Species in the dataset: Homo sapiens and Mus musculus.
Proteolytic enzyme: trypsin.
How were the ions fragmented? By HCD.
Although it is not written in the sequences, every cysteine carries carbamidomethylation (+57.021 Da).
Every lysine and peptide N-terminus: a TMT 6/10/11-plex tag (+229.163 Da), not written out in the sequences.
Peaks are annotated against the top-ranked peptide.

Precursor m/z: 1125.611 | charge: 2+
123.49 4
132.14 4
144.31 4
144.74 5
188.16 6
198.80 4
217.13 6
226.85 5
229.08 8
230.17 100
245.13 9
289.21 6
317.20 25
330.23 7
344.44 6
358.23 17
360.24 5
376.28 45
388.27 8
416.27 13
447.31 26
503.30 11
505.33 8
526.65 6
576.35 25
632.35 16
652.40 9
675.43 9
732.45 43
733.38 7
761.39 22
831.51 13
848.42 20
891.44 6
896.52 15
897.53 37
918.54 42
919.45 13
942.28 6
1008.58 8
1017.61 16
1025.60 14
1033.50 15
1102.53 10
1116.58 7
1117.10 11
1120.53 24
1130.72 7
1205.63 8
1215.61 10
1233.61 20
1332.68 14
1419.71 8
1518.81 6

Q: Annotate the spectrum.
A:
376.28 y1 +K
447.31 y2 +A
576.35 y3 +E
675.43 y4 +V
732.45 y5 +G
831.51 y6 +V
918.54 y7 +S
1017.61 y8 +V
317.20 b1 +S
416.27 b2 +V
503.30 b3 +S
632.35 b4 +E
761.39 b5 +E
848.42 b6 +S
919.45 b7 +A
1033.50 b8 +N
1120.53 b9 +S
1233.61 b10 +L
1332.68 b11 +V
1419.71 b12 +S
1102.53 b9-H2O
1215.61 b10-H2O
289.21 a1
388.27 a2
1117.10 p-NH3^2+
230.17 whole tag

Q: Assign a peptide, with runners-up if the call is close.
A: SVSEESANSLVSVGVEAK, near certain